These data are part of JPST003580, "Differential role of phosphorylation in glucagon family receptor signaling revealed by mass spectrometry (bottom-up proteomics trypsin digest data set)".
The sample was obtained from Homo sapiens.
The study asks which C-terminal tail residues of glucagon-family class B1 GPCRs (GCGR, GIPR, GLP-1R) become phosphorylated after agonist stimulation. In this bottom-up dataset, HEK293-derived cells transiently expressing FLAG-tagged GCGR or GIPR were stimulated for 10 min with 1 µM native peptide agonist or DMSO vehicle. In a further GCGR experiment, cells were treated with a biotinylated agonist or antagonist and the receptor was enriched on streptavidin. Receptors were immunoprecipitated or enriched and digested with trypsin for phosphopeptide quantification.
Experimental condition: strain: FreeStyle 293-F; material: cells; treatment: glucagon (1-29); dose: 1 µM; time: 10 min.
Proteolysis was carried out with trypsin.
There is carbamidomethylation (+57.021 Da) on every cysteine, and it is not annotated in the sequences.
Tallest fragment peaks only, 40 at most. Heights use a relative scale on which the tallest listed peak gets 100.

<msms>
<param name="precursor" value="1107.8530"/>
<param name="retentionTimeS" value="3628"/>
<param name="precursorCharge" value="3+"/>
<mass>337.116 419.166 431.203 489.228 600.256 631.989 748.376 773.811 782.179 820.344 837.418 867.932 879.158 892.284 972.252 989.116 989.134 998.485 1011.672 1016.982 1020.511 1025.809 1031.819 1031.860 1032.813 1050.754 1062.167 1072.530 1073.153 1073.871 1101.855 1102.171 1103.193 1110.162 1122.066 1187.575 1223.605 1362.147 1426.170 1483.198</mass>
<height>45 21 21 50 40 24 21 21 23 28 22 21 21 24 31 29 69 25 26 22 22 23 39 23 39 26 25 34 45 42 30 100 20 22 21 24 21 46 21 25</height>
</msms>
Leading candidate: unassigned
Observed mass: 3320.537 Da